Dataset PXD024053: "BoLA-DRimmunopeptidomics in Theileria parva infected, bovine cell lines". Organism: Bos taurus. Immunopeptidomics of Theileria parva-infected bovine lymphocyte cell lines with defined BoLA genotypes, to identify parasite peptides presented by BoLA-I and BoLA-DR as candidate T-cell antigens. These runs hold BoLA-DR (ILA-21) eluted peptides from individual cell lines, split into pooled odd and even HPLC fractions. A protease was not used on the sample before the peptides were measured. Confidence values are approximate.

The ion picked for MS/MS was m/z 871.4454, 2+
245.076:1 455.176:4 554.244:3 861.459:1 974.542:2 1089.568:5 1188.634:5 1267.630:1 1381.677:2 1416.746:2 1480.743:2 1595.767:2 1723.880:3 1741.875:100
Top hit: [-17.0265]-QVDEVVDIMRVNVDK
Assignment confidence: confident
Next best: none in contention
Modifications: cyclisation to pyroglutamate on the N-terminus | Calculated mass: 1740.8716 Da | Explained intensity: 97% | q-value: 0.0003
Identified fragments: 455.18 (b4), 554.24 (b5), 861.46 (y7), 974.54 (y8), 1089.57 (y9), 1188.63 (y10), 1267.63 (b11), 1381.68 (b12), 1416.75 (y12), 1480.74 (b13), 1595.77 (b14), 1741.88 (p)